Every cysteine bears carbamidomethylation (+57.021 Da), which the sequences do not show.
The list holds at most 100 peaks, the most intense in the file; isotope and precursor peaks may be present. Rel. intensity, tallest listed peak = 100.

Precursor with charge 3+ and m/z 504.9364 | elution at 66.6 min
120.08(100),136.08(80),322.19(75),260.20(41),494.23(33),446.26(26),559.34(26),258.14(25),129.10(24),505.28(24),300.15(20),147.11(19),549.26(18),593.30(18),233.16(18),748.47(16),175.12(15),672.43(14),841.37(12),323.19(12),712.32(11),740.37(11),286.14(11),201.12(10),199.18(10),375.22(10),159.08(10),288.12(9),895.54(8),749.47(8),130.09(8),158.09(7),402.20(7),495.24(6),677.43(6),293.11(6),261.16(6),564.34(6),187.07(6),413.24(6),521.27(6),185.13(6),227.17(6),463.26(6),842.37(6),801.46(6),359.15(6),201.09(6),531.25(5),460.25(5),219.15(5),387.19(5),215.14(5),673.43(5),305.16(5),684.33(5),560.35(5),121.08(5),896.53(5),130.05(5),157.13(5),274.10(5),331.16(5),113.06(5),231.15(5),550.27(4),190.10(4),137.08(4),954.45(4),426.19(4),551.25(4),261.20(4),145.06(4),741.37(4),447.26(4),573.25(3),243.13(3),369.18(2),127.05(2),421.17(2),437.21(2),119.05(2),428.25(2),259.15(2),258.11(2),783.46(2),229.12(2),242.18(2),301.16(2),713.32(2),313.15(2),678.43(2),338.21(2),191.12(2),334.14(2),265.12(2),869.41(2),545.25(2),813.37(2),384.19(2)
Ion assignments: {"147.11": "y1 +K", "260.20": "y2 +L", "375.22": "y3 +D", "446.26": "y4 +A", "559.34": "y5 +L", "672.43": "y6 +L", "801.46": "y7 +E", "331.16": "b3 +KSD", "402.20": "b4 +A", "549.26": "b5 +F", "712.32": "b6 +Y", "841.37": "b7 +E", "954.45": "b8 +L", "129.10": "y1-H2O", "130.09": "y1-NH3", "242.18": "y2-H2O", "428.25": "y4-H2O", "783.46": "y7-H2O", "684.33": "y12-NH3++", "313.15": "b3-H2O", "384.19": "b4-H2O", "531.25": "b5-H2O", "521.27": "a5", "157.13": "internal-LA-CO", "159.08": "internal-DA-CO", "185.13": "internal-LA", "187.07": "internal-DA", "199.18": "internal-LL-CO", "201.12": "internal-DL-CO", "215.14": "internal-EL-CO", "227.17": "internal-LL", "229.12": "internal-DL", "243.13": "internal-EL", "265.12": "internal-YE-CO", "274.10": "internal-SDA", "293.11": "internal-YE", "300.15": "internal-LAD", "334.14": "internal-DAF", "413.24": "internal-LLAD", "421.17": "internal-SDAF", "120.08": "Imm-F", "136.08": "Imm-Y", "121.08": "Imm-F iso1", "137.08": "Imm-Y iso1", "261.20": "y2 iso1", "301.16": "internal-LAD iso1", "550.27": "b5 iso1", "560.35": "y5 iso1", "673.43": "y6 iso1", "713.32": "b6 iso1"}
Proposed peptides:
- KSDAFYELLADLK (confidence 0.99)
Modified residues: none
Theoretical neutral mass: 1511.7872 Da
Error: +0.1 ppm
Explained intensity: 57%
Backbone bonds with an ion: 10 of 12
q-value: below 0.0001
Protein: endo-1,4-beta-xylanase (PTTT1_LOCUS48066, A0A8J9XC23)
Location: 269-281
Taxon: Phaeodactylum tricornutum
Probable co-eluting peptide: IFALYILR (2+), giving y1 175.12, b2 261.16, y4 564.34, y5 677.43, y6 748.47, y7 895.54

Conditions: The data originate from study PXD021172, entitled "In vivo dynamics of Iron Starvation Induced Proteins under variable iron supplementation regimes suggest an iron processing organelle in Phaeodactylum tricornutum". In terms of species, the sample is from Phaeodactylum tricornutum. The sample: material: cells. Proteins were subjected to digestion with trypsin. The peptides were measured on Q Exactive Plus.